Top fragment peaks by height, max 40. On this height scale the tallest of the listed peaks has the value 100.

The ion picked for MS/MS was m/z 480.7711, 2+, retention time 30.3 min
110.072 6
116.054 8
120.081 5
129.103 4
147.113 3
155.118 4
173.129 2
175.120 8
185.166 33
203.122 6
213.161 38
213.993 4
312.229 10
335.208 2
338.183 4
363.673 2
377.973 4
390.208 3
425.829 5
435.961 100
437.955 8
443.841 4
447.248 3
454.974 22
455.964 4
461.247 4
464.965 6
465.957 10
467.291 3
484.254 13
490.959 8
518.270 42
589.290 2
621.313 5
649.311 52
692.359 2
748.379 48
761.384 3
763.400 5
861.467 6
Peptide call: VLVMGATNR
Estimated confidence: 0.50
Other candidates: VIVMGATNR (0.50)
Observed mass: 959.528 Da
Identified fragments, taking the likeliest candidate:
y1: 175.120
a2: 185.166
b2: 213.161
b3: 312.229
y3: 390.208
y4: 461.247
y5: 518.270
y6: 649.311
y7: 748.379
y8: 861.467

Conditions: The sample was obtained from Homo sapiens. The peptides come from proteins digested with trypsin. Fragmentation used: HCD.